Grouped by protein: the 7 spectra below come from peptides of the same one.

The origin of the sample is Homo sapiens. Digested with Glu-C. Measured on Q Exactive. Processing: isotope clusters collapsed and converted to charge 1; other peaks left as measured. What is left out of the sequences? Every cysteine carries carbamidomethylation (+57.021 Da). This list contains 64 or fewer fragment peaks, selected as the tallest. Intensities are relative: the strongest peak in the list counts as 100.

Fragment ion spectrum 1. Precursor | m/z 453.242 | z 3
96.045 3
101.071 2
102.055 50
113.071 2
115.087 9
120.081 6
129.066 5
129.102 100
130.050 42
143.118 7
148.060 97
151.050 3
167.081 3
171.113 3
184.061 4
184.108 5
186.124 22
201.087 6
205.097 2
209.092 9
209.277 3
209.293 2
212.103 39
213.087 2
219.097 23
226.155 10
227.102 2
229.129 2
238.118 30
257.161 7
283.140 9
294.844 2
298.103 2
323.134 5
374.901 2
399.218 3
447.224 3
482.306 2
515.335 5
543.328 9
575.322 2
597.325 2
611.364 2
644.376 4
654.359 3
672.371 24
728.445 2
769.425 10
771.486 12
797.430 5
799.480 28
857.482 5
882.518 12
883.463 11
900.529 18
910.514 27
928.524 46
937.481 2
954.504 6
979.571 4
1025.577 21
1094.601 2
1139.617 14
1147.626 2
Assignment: AGKPKFGIEPNAE
How sure: 99%
Fragment matches:
148.060  y1 +E
219.097  y2 +A
129.066  b2 +AG
257.161  b3 +K
482.306  b5 +PK
799.480  b8 +FGI
928.524  b9 +E
1025.577  b10 +P
1139.617  b11 +N
130.050  y1-H2O
201.087  y2-H2O
120.081  b3-H2O^2
611.364  b6-H2O
910.514  b9-H2O
101.071  a2
771.486  a8
900.529  a9
143.118  internal-GI-CO
171.113  internal-GI
184.108  internal-PN-CO
186.124  internal-GK
205.097  internal-FG
209.092  internal-EP-H2O
212.103  internal-PN
226.155  internal-KP
227.102  internal-EP
283.140  internal-PNA
447.224  internal-FGIE
543.328  internal-PKFGI
672.371  internal-PKFGIE
102.055  Imm-E

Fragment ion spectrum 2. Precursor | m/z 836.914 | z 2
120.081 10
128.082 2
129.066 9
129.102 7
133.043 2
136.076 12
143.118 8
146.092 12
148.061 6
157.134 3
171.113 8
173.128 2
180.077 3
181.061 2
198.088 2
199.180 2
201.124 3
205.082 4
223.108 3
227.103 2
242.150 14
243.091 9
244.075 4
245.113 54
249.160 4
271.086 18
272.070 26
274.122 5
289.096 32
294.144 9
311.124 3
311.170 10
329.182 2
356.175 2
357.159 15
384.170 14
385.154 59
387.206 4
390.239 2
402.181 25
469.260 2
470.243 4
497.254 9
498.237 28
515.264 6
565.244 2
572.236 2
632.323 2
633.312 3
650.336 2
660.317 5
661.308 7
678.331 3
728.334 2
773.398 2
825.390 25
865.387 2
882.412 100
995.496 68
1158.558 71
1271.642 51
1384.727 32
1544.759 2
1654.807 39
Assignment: QCILYLGPRYGFGE
How sure: 99%
Fragment matches:
148.061  y1 +E
205.082  y2 +G
572.236  y5 +YGF
728.334  y6 +R
825.390  y7 +P
882.412  y8 +G
995.496  y9 +L
1158.558  y10 +Y
1271.642  y11 +L
1384.727  y12 +I
1544.759  y13 +C
289.096  b2 +QC
402.181  b3 +I
515.264  b4 +L
678.331  b5 +Y
865.387  y8-NH3
271.086  b2-H2O
272.070  b2-NH3
384.170  b3-H2O
385.154  b3-NH3
497.254  b4-H2O
498.237  b4-NH3
660.317  b5-H2O
661.308  b5-NH3
773.398  b6-H2O
650.336  a5
143.118  internal-LG-CO
171.113  internal-LG
274.122  internal-CI
387.206  internal-CIL
390.239  internal-ILY
120.081  Imm-F
133.043  Imm-C(cam)
136.076  Imm-Y

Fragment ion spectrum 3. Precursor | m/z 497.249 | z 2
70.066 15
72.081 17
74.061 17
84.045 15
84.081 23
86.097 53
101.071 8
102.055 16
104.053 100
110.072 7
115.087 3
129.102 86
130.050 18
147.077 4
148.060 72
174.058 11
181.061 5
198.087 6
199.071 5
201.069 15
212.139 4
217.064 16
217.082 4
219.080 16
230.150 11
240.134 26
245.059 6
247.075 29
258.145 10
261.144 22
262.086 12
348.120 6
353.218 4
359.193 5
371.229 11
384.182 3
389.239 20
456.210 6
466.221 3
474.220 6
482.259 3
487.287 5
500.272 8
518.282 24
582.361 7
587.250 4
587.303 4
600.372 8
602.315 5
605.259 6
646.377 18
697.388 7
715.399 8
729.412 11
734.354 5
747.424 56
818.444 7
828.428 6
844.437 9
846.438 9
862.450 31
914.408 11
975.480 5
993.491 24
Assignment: MDTKEKLE
How sure: 99%
Fragment matches:
148.060  y1 +E
261.144  y2 +L
389.239  y3 +K
518.282  y4 +E
646.377  y5 +K
747.424  y6 +T
862.450  y7 +D
247.075  b2 +MD
348.120  b3 +T
605.259  b5 +KE
846.438  b7 +KL
130.050  y1-H2O
371.229  y3-H2O
500.272  y4-H2O
729.412  y6-H2O
844.437  y7-H2O
587.250  b5-H2O
828.428  b7-H2O
219.080  a2
818.444  a7
993.491  prec
199.071  internal-DT-H2O
212.139  internal-TK-H2O
217.082  internal-DT
230.150  internal-TK
240.134  internal-KE-H2O
258.145  internal-KE
359.193  internal-TKE
474.220  internal-DTKE
487.287  internal-TKEK
74.061  Imm-T
84.045  Imm-E-H2O
84.081  Imm-K-NH3
86.097  Imm-L/I
102.055  Imm-E
104.053  Imm-M

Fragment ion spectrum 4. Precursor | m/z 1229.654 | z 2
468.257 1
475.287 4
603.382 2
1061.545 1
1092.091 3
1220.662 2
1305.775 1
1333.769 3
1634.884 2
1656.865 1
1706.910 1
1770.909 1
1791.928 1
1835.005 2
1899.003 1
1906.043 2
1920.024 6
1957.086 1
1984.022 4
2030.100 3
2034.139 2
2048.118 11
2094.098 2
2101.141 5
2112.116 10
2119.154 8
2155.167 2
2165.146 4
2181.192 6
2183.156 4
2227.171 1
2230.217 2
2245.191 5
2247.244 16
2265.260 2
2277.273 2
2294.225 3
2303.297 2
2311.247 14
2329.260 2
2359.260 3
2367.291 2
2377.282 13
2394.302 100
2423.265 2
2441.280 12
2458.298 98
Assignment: VNPQNKAARLQISM(ox)CQKKAKE
How sure: 99%
Fragment matches:
475.287  y4
603.382  y5 +K
1706.910  y14
1906.043  y16 +KA
2245.191  y19 +PQN
1333.769  b12
1984.022  b17
2112.116  b18 +K
2183.156  b19 +A
1092.091  b19^2
2311.247  b20 +K
1061.545  y9-CH4SO
2181.192  y19-CH4SO
2227.171  y19-H2O
1791.928  b16-CH4SO
1920.024  b17-CH4SO
2048.118  b18-CH4SO
2094.098  b18-H2O
2119.154  b19-CH4SO
2165.146  b19-H2O
2247.244  b20-CH4SO
2294.225  b20-NH3
1305.775  a12
2155.167  a19
2458.298  prec

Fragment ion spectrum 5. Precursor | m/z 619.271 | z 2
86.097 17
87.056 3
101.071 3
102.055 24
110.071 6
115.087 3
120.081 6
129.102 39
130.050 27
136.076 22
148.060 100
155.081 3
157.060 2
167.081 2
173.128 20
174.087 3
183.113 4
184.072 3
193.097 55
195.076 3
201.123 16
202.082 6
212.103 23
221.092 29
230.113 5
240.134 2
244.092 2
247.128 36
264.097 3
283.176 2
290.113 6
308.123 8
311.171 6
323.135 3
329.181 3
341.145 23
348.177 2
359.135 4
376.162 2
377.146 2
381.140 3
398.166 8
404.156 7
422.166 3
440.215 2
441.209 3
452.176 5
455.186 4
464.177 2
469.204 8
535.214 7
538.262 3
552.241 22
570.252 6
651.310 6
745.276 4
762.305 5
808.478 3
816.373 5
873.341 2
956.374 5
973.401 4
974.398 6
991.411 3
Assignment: GYSNPNEGATVE
How sure: 99%
Fragment matches:
148.060  y1 +E
247.128  y2 +V
348.177  y3 +T
816.373  y8
221.092  b2 +GY
308.123  b3 +S
422.166  b4 +N
762.305  b7 +PNE
991.411  b10 +GAT
130.050  y1-H2O
290.113  b3-H2O
404.156  b4-H2O
745.276  b7-NH3
873.341  b9-NH3
973.401  b10-H2O
193.097  a2
173.128  internal-TV-CO
174.087  internal-SN-CO
183.113  internal-TV-H2O
184.072  internal-SN-H2O
201.123  internal-TV
202.082  internal-SN
212.103  internal-NP
230.113  internal-GAT
244.092  internal-NE
323.135  internal-PNE-H2O
329.181  internal-GATV
341.145  internal-PNE
398.166  internal-PNEG
455.186  internal-NPNE
469.204  internal-PNEGA
570.252  internal-PNEGAT
87.056  Imm-N
102.055  Imm-E
136.076  Imm-Y

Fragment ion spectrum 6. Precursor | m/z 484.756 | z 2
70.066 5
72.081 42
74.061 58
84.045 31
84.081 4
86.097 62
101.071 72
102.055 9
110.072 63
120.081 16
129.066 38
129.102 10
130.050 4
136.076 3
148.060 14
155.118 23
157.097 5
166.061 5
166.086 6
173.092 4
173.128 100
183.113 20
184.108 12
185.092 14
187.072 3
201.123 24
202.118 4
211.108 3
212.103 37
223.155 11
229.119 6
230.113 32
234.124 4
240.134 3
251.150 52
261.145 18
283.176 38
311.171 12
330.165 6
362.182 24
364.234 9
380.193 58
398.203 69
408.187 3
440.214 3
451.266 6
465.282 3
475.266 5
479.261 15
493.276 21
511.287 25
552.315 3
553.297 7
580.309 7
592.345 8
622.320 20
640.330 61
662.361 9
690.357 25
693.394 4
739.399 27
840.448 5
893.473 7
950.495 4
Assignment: GATVEIHLE
How sure: 99%
Fragment matches:
148.060  y1 +E
261.145  y2 +L
398.203  y3 +H
511.287  y4 +I
640.330  y5 +E
739.399  y6 +V
840.448  y7 +T
129.066  b2 +GA
230.113  b3 +T
130.050  y1-H2O
380.193  y3-H2O
493.276  y4-H2O
622.320  y5-H2O
893.473  y8-H2O
212.103  b3-H2O
311.171  b4-H2O
440.214  b5-H2O
553.297  b6-H2O
690.357  b7-H2O
101.071  a2
202.118  a3
173.092  internal-AT
173.128  internal-TV-CO
183.113  internal-TV-H2O
201.123  internal-TV
211.108  internal-VE-H2O
223.155  internal-IH-CO
229.119  internal-VE
251.150  internal-IH
330.165  internal-TVE
364.234  internal-IHL
479.261  internal-VEIH
72.081  Imm-V
74.061  Imm-T
84.045  Imm-E-H2O
86.097  Imm-L/I
102.055  Imm-E
110.072  Imm-H

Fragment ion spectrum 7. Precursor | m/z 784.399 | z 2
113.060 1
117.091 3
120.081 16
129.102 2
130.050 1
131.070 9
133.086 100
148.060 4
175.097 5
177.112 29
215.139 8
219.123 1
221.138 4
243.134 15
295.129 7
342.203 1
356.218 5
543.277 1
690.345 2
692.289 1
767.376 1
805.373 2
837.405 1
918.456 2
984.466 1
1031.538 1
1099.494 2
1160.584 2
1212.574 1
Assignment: IELLDFKGEDLFE
How sure: 99%
Fragment matches:
148.060  y1 +E
295.129  y2 +F
837.405  y7
984.466  y8 +F
1099.494  y9 +D
1212.574  y10 +L
243.134  b2 +IE
356.218  b3 +L
1160.584  b10
130.050  y1-H2O
215.139  a2
342.203  internal-LLD
120.081  Imm-F

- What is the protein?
  Peptidyl-prolyl cis-trans isomerase FKBP5 (FKBP5, Q13451).

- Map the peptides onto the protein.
  IELLDFKGEDLFE (132-144), GYSNPNEGATVE (158-169), GATVEIHLE (165-173), QCILYLGPRYGFGE (214-227), AGKPKFGIEPNAE (228-240), MDTKEKLE (259-266), VNPQNKAARLQISMCQKKAKE (380-400).

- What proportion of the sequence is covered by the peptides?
  Together they cover 85 out of 457 residues (19%).